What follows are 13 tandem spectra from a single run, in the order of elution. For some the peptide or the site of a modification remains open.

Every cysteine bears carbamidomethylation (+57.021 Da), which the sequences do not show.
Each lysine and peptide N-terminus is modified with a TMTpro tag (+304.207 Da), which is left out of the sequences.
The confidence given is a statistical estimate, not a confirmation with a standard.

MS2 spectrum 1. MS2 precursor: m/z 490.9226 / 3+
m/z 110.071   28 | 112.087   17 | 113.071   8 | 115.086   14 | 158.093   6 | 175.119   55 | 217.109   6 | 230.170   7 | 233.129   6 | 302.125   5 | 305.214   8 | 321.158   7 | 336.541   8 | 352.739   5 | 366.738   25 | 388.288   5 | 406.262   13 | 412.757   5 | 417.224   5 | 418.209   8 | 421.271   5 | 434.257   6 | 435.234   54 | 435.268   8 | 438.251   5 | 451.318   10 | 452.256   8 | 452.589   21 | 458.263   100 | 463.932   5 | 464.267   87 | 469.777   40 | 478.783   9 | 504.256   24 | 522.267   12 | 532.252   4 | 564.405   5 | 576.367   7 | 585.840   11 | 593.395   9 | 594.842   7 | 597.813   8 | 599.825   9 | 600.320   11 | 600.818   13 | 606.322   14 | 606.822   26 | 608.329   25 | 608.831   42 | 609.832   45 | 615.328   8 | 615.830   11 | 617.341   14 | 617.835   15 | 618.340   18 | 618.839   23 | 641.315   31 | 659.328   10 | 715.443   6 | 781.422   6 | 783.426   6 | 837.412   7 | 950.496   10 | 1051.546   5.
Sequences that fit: {"TLGRHS(ph)PYR": 0.99}
Peak labels: Imm-H at 110.071 | Imm-R-NH3 at 112.087 | y_1-NH3+ at 158.093 | y_1+ at 175.119 | whole tag at 305.214 | y_2-NH3+ at 321.158 | b_4++ at 366.738 | b_1+ at 406.262 | y_3-H2O+ at 417.224 | y_3-NH3+ at 418.209 | y_3+ at 435.234 | b_5++ at 435.268 | p-H3PO4+++ at 458.263 | b_6-H3PO4++ at 469.777 | y_4-H3PO4+ at 504.256 | b_3+ at 576.367 | y_5-H3PO4+ at 641.315 | b_4-NH3+ at 715.443

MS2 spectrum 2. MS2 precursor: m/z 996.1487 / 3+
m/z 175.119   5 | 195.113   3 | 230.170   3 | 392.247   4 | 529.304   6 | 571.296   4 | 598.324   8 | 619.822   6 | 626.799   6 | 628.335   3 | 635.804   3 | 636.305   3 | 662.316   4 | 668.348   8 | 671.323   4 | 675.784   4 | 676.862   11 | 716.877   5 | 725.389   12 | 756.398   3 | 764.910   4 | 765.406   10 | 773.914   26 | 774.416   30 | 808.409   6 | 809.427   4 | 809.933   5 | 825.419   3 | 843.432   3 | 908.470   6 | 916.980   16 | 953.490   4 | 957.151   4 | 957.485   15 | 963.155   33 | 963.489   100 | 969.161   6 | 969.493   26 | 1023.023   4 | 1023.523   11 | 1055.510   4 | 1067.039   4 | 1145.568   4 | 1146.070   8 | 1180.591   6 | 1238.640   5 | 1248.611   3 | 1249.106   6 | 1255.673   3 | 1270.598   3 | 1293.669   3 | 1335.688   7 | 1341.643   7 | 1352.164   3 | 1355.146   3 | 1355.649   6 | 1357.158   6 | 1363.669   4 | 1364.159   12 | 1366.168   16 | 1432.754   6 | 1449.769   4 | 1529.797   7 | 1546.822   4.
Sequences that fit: {"SHSGTS(ph)PDNTAPPPPPPRPQPSHSR picked at isotope +1": 0.55, "SHS(ph)GTSPDNTAPPPPPPRPQPSHSR picked at isotope +1": 0.40}
These differ only in where the modification sits.
Peak labels under the best match: y_1+ at 175.119 | int PP at 195.113 | b_1+ at 392.247 | b_2+ at 529.304 | y_10-NH3++ at 571.296 | b_3-H2O+ at 598.324 | y_11-NH3++ at 619.822 | y_11++ at 628.335 | b_10-H3PO4++ at 635.804 | b_10-H3PO4++ M+1 at 636.305 | y_12-NH3++ at 668.348 | b_11-H3PO4++ at 671.323 | b_10-H2O++ at 675.784 | y_12++ at 676.862 | y_13-NH3++ at 716.877 | y_13++ at 725.389 | b_5-H2O+ at 756.398 | y_14-H2O++ at 764.910 | y_14-NH3++ at 765.406 | y_14++ at 773.914 | y_14++ M+1 at 774.416 | y_7+ at 808.409 | y_15++ at 809.427 | y_15++ M+1 at 809.933 | b_6-H3PO4+ at 843.432 | y_17-NH3++ at 908.470 | y_17++ at 916.980 | p-H3PO4+++ at 963.155 | p-H3PO4+++ M+1 at 963.489 | y_19++ at 1023.023 | y_19++ M+1 at 1023.523 | b_8-H3PO4+ at 1055.510 | y_11-NH3+ at 1238.640 | y_24-H3PO4++ at 1248.611 | y_24-H3PO4++ M+1 at 1249.106 | y_11+ at 1255.673 | b_10-H3PO4+ at 1270.598 | y_12-NH3+ at 1335.688 | b_11-H3PO4+ at 1341.643 | y_13-NH3+ at 1432.754 | y_13+ at 1449.769 | y_14-NH3+ at 1529.797 | y_14+ at 1546.822

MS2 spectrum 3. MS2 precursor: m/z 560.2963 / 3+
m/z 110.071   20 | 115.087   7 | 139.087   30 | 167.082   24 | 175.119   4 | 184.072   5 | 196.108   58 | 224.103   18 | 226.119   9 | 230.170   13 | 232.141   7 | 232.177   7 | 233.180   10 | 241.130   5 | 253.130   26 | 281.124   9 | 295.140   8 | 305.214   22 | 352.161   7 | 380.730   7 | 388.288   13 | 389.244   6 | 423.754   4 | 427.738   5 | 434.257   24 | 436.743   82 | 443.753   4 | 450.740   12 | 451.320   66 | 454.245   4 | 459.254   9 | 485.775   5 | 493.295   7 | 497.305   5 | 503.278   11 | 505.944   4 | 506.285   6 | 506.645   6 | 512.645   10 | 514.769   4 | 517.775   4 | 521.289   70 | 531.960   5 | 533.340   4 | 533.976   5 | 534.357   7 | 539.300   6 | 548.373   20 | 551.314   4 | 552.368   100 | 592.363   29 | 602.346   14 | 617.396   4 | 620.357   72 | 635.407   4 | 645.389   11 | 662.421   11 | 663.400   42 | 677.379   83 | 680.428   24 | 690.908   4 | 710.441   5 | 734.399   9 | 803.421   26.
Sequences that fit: {"ESVGGS(ph)PQTK picked at isotope +1": 0.99}
Peak labels: int PQ at 226.119 | whole tag at 305.214 | y_4-NH3++ at 380.730 | y_4++ at 389.244 | y_5-H3PO4++ at 423.754 | b_1+ at 434.257 | y_1+ at 451.320 | a_2+ at 493.295 | b_2-H2O+ at 503.278 | b_2+ at 521.289 | y_2-H2O+ at 534.357 | y_2+ at 552.368 | a_3+ at 592.363 | b_3-H2O+ at 602.346 | b_3+ at 620.357 | y_3-H2O+ at 662.421 | y_3-NH3+ at 663.400 | b_4+ at 677.379 | y_3+ at 680.428 | b_5+ at 734.399 | b_6-H3PO4+ at 803.421

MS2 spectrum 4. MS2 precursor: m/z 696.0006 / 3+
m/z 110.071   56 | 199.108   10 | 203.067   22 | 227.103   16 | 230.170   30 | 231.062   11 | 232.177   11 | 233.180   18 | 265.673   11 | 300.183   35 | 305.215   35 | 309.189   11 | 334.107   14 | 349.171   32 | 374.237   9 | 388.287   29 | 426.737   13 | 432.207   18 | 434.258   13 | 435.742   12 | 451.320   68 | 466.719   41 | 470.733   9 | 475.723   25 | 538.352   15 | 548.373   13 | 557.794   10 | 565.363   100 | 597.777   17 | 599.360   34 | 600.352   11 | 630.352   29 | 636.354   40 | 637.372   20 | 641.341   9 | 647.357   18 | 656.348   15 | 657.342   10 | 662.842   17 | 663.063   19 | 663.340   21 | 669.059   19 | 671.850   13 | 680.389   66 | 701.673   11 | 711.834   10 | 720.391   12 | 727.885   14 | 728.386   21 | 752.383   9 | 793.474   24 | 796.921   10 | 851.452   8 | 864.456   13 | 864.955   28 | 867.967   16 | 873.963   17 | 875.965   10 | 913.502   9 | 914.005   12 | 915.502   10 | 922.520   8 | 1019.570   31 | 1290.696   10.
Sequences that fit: {"EIDT(ph)DSTSQGESK picked at isotope +1": 0.20, "EIDTDS(ph)TSQGESK picked at isotope +1": 0.10}
These differ only in where the modification sits.
Peak labels under the best match: whole tag at 305.215 | y_5++ at 426.737 | b_1+ at 434.258 | y_1+ at 451.320 | y_2+ at 538.352 | y_10-H3PO4++ at 663.340

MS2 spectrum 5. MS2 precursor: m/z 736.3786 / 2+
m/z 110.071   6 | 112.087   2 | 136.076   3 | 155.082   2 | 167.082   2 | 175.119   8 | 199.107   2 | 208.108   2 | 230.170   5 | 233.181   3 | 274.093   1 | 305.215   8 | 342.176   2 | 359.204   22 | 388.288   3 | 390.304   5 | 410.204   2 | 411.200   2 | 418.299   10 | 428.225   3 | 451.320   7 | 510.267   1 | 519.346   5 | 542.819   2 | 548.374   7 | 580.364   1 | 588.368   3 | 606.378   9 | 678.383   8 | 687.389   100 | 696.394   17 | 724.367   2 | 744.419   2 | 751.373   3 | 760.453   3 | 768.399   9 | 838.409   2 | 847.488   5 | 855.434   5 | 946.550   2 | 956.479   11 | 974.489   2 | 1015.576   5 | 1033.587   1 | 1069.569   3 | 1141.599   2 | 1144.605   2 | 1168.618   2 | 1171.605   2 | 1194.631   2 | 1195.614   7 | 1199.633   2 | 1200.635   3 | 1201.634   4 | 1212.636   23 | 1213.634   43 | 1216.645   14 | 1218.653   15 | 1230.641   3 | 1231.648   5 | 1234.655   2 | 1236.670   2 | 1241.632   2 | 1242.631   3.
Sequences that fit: {"LTSPGSVS(ph)PSR": 0.99}
Peak labels: Imm-R-NH3 at 112.087 | int PG at 155.082 | y_1+ at 175.119 | whole tag at 305.215 | y_3-NH3+ at 342.176 | y_3+ at 359.204 | a_1+ at 390.304 | b_1+ at 418.299 | y_4-H3PO4+ at 428.225 | b_2+ at 519.346 | b_3-H2O+ at 588.368 | b_3+ at 606.378 | p-H3PO4++ at 687.389 | b_5+ at 760.453 | y_8-H3PO4+ at 768.399 | b_6+ at 847.488 | y_9-H3PO4+ at 855.434 | b_7+ at 946.550 | y_10-H3PO4+ at 956.479 | b_8-H3PO4+ at 1015.576

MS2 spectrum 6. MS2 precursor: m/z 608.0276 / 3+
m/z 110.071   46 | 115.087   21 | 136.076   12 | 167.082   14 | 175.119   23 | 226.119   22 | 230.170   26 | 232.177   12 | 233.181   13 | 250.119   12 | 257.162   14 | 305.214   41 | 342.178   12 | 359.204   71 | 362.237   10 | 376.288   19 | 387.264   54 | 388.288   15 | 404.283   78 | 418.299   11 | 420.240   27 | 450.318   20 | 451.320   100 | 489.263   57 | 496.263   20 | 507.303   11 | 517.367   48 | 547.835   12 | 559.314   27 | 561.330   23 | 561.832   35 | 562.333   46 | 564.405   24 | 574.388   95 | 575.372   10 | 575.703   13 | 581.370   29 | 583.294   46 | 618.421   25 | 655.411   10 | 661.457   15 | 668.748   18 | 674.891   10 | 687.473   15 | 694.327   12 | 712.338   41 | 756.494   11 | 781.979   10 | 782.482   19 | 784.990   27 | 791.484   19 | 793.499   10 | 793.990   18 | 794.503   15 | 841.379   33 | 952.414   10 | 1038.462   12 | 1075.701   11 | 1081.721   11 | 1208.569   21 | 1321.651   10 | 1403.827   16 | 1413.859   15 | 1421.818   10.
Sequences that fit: {"DS(ph)PALAKK": 0.40}
Peak labels: whole tag at 305.214 | b_1+ at 420.240 | y_1+ at 451.320 | b_2-H3PO4+ at 489.263 | p-H3PO4+++ at 575.372 | p-H3PO4+++ M+1 at 575.703 | y_6++ at 618.421

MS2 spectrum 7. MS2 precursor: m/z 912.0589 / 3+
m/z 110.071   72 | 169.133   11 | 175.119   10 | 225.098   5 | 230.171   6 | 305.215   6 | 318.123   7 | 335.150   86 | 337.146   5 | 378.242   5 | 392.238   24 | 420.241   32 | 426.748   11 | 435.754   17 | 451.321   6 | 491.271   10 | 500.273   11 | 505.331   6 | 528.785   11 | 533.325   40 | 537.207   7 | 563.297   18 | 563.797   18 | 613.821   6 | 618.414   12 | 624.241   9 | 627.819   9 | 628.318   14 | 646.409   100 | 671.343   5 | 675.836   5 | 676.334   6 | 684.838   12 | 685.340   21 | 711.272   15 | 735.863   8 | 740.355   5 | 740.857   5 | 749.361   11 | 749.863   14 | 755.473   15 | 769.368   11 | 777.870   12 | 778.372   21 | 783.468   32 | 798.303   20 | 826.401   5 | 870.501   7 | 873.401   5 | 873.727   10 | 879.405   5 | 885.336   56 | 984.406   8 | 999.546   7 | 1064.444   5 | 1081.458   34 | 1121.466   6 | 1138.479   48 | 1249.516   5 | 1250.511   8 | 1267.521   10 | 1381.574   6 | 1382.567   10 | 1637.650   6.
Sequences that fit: {"DLLHSEGS(ph)ENEGPVSSSSSDCR picked at isotope +1": 0.99}
Peak labels: Imm-H at 110.071 | y_1+ at 175.119 | int HS at 225.098 | whole tag at 305.215 | y_2-NH3+ at 318.123 | y_2+ at 335.150 | b_4++ at 392.238 | b_1+ at 420.241 | b_5-H2O++ at 426.748 | b_5++ at 435.754 | b_6-H2O++ at 491.271 | b_6++ at 500.273 | a_2+ at 505.331 | b_7++ at 528.785 | b_2+ at 533.325 | y_4+ at 537.207 | b_8-H3PO4++ at 563.297 | b_8-H3PO4++ M+1 at 563.797 | a_3+ at 618.414 | y_5+ at 624.241 | b_9-H3PO4++ at 627.819 | b_9-H3PO4++ M+1 at 628.318 | b_3+ at 646.409 | b_10-H3PO4++ at 684.838 | b_10-H3PO4++ M+1 at 685.340 | y_6+ at 711.272 | b_11-H3PO4++ at 749.361 | b_11-H3PO4++ M+1 at 749.863 | a_4+ at 755.473 | b_12-H3PO4++ at 777.870 | b_12-H3PO4++ M+1 at 778.372 | b_4+ at 783.468 | y_7+ at 798.303 | b_13-H3PO4++ at 826.401 | b_5+ at 870.501 | y_8+ at 885.336 | y_9+ at 984.406 | b_6+ at 999.546 | y_10+ at 1081.458 | y_11+ at 1138.479 | y_12-H2O+ at 1249.516 | y_12-H2O+ M+1 at 1250.511 | y_12+ at 1267.521 | y_13+ at 1381.574 | y_13+ M+1 at 1382.567

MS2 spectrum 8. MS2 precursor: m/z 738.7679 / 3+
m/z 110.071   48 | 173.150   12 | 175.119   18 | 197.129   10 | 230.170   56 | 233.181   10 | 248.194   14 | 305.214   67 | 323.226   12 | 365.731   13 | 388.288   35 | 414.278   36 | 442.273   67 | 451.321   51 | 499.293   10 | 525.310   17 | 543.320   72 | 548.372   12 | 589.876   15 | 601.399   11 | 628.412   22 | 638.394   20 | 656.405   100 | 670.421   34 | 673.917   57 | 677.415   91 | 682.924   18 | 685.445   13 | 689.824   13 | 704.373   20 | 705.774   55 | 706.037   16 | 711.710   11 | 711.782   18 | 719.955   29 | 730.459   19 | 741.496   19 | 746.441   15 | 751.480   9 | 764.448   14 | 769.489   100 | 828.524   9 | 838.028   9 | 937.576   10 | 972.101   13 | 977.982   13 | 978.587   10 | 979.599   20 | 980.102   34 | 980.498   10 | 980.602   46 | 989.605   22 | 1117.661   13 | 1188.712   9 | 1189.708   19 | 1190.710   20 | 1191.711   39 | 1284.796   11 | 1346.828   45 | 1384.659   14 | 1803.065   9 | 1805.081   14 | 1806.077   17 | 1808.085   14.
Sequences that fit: {"HTIIPAKS(ph)PEK picked at isotope +1": 0.99}
Peak labels: Imm-H at 110.071 | whole tag at 305.214 | a_1+ at 414.278 | b_1+ at 442.273 | y_1+ at 451.321 | b_2-H2O+ at 525.310 | b_2+ at 543.320 | y_5-H3PO4++ at 589.876 | int PAK at 601.399 | a_3+ at 628.412 | b_3-H2O+ at 638.394 | b_3+ at 656.405 | y_7-H3PO4++ at 673.917 | y_3+ at 677.415 | b_7++ at 685.445 | p-H3PO4+++ at 705.774 | b_8-H3PO4++ at 719.955 | y_8-H3PO4++ at 730.459 | a_4+ at 741.496 | y_4-H3PO4+ at 746.441 | b_4-H2O+ at 751.480 | b_4+ at 769.489 | b_6+ at 937.576 | y_7-H3PO4+ at 1346.828

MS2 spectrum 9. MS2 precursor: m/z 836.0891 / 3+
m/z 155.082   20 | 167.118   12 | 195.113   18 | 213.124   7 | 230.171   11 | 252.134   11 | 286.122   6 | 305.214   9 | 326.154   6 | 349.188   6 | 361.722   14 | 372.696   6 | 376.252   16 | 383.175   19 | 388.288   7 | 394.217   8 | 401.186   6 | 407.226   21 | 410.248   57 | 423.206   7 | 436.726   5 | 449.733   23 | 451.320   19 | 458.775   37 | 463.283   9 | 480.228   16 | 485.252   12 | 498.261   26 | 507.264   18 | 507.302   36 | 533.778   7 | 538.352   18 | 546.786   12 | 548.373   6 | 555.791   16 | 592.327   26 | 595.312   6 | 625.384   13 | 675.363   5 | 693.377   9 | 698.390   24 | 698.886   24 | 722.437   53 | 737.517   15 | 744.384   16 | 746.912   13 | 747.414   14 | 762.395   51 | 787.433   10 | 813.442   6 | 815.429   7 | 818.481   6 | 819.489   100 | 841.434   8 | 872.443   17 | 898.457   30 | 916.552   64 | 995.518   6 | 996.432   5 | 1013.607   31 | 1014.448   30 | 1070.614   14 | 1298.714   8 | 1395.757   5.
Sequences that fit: {"ASETS(ph)PGPPPMGPPPPSSK": 0.98}
Peak labels: int PG at 155.082 | int PP-CO at 167.118 | int PP at 195.113 | int PGP at 252.134 | int PMG at 286.122 | whole tag at 305.214 | int PPM at 326.154 | int PGPP at 349.188 | y_4++ at 361.722 | b_1+ at 376.252 | int PPMG at 383.175 | y_5++ at 410.248 | int PPPM at 423.206 | y_1+ at 451.320 | y_6++ at 458.775 | b_2+ at 463.283 | int PPPMG at 480.228 | y_7++ at 507.302 | y_2+ at 538.352 | b_3+ at 592.327 | y_3+ at 625.384 | b_4-H2O+ at 675.363 | b_4+ at 693.377 | y_11++ at 698.390 | y_11++ M+1 at 698.886 | y_4+ at 722.437 | y_12++ at 746.912 | y_12++ M+1 at 747.414 | b_5-H3PO4+ at 762.395 | y_14-NH3++ at 815.429 | y_5+ at 819.489 | b_7-H2O+ at 996.432 | b_7+ at 1014.448 | y_8+ at 1070.614 | y_10+ at 1298.714 | y_11+ at 1395.757

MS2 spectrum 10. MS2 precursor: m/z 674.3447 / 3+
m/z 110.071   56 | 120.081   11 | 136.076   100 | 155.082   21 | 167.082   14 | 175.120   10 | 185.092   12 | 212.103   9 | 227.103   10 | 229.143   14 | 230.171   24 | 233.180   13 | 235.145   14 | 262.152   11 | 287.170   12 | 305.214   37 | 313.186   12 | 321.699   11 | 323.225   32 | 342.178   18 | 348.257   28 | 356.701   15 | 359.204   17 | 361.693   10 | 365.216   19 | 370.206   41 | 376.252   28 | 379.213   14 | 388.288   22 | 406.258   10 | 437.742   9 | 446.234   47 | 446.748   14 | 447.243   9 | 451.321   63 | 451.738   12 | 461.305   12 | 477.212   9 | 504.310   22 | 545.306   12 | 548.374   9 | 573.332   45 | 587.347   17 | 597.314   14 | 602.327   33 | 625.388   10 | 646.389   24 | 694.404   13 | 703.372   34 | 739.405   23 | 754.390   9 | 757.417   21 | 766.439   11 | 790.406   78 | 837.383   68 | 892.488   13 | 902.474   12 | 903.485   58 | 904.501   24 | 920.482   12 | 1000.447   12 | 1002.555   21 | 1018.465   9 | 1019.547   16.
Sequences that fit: {"AQS(ph)PSYVISTGVSPSR picked at isotope +1": 0.99}
Peak labels: Imm-Y at 136.076 | int PS-H2O at 167.082 | y_1+ at 175.120 | int PS at 185.092 | y_2+ at 262.152 | whole tag at 305.214 | y_3-NH3+ at 342.178 | a_1+ at 348.257 | y_3+ at 359.204 | b_1+ at 376.252 | y_4+ at 446.234 | b_2+ at 504.310 | y_5+ at 545.306 | b_3-H3PO4+ at 573.332 | y_6+ at 602.327 | y_7+ at 703.372 | b_5-H3PO4+ at 757.417 | y_8+ at 790.406 | b_5-H2O+ at 837.383 | y_9+ at 903.485 | b_6-H3PO4+ at 920.482 | b_6-H2O+ at 1000.447 | y_10+ at 1002.555 | b_6+ at 1018.465 | b_7-H3PO4+ at 1019.547

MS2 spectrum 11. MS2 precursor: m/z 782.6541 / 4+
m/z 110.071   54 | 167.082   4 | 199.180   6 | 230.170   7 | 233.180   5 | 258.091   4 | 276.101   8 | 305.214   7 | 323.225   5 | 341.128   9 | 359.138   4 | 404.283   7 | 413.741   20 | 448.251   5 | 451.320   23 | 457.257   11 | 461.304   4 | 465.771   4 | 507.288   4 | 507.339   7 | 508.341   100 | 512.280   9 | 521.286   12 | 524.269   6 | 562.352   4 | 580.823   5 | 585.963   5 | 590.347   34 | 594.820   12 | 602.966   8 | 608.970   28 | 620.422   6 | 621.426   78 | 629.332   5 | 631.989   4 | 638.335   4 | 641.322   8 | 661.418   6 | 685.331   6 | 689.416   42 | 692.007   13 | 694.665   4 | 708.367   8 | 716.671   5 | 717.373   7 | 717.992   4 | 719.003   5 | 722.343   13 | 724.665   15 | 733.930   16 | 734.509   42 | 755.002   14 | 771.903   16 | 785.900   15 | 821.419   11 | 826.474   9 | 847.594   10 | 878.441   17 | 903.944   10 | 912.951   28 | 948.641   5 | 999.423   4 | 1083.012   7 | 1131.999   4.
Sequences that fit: {"VGEVHSQFSTGHANS(ph)PCTIIIGK": 0.99}
Peak labels: Imm-H at 110.071 | int PC at 258.091 | whole tag at 305.214 | int PCT-H2O at 341.128 | int PCT at 359.138 | b_1+ at 404.283 | b_5++ at 413.741 | b_6-H2O++ at 448.251 | y_1+ at 451.320 | b_6++ at 457.257 | b_2+ at 461.304 | y_2+ at 508.341 | b_7-H2O++ at 512.280 | b_7++ at 521.286 | b_12+++ at 524.269 | a_3+ at 562.352 | b_14+++ at 585.963 | b_3+ at 590.347 | b_8++ at 594.820 | y_3+ at 621.426 | b_9-H2O++ at 629.332 | b_9++ at 638.335 | a_4+ at 661.418 | b_4+ at 689.416 | b_11-H2O++ at 708.367 | b_11++ at 717.373 | y_4+ at 734.509 | b_12++ at 785.900 | b_13++ at 821.419 | b_5+ at 826.474 | y_5+ at 847.594 | b_14++ at 878.441 | b_15-H3PO4++ at 912.951 | y_6+ at 948.641 | b_18-H2O++ at 1131.999

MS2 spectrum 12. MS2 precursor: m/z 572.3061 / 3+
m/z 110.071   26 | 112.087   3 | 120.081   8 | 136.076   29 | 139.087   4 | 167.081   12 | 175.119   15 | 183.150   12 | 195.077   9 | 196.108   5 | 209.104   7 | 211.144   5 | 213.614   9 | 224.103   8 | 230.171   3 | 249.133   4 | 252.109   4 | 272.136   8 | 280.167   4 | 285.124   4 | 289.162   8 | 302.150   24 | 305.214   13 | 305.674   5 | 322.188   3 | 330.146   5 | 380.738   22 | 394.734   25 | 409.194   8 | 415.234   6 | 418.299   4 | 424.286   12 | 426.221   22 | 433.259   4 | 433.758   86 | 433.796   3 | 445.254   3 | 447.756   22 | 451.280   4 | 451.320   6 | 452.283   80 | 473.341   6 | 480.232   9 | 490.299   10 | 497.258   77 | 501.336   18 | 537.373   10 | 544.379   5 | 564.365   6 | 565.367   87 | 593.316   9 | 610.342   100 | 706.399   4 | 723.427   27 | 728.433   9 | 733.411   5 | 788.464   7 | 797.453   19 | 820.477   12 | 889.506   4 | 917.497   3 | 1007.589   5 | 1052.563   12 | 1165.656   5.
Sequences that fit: {"FIYS(ph)PIIAHNR": 0.99}
Peak labels: Imm-H at 110.071 | Imm-R-NH3 at 112.087 | Imm-F at 120.081 | Imm-Y at 136.076 | y_1+ at 175.119 | int PI-CO at 183.150 | int AH at 209.104 | int PI at 211.144 | y_3++ at 213.614 | y_4++ at 249.133 | int HN at 252.109 | y_2-NH3+ at 272.136 | y_2+ at 289.162 | whole tag at 305.214 | y_5++ at 305.674 | int IAH at 322.188 | y_3-NH3+ at 409.194 | a_1+ at 424.286 | y_3+ at 426.221 | y_8-H3PO4++ at 445.254 | b_1+ at 452.283 | y_4-NH3+ at 480.232 | y_4+ at 497.258 | a_2+ at 537.373 | b_2+ at 565.367 | y_5-NH3+ at 593.316 | y_5+ at 610.342 | y_6-NH3+ at 706.399 | y_6+ at 723.427 | b_3+ at 728.433 | b_4-H3PO4+ at 797.453 | y_7+ at 820.477 | y_8-H3PO4+ at 889.506 | b_6-H3PO4+ at 1007.589 | y_9-H3PO4+ at 1052.563 | y_10-H3PO4+ at 1165.656

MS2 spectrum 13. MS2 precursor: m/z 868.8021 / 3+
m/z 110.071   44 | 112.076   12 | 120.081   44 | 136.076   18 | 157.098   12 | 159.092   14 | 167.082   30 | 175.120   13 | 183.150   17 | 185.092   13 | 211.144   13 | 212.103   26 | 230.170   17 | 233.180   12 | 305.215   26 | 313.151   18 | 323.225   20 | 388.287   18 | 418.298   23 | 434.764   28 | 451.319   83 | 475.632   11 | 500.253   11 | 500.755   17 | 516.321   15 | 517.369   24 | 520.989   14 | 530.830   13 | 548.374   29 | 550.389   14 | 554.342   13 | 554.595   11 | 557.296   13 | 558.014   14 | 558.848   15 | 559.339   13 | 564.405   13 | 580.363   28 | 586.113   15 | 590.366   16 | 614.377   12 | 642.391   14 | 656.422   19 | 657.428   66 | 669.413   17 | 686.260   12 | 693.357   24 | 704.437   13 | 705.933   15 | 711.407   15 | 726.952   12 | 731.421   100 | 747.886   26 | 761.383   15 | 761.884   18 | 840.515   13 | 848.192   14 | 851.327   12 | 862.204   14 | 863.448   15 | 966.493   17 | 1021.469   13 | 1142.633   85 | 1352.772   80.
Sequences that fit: {"LVGT(ph)PNPSTPLPNTVPQFIAR picked at isotope +1": 0.90}
Peak labels: Imm-F at 120.081 | y_1+ at 175.120 | whole tag at 305.215 | int PNT at 313.151 | b_1+ at 418.298 | b_2+ at 517.369 | b_4-H3PO4+ at 657.428 | y_6+ at 731.421 | b_6+ at 966.493 | y_10+ at 1142.633 | y_12+ at 1352.772

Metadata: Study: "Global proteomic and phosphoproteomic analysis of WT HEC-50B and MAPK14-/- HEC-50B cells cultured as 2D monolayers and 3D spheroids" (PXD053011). organism=Homo sapiens. Experimental condition: strain: HEC-50B; material: cells; time: 12 days culture; extract: phosphopeptides (Fe-NTA enrichment); mixed conditions: wild type and MAPK14 knockout, 2D monolayer and 3D spheroid; fraction: 4. Protein cleavage by trypsin. Spectra were recorded on Orbitrap Exploris 480 using HCD fragmentation.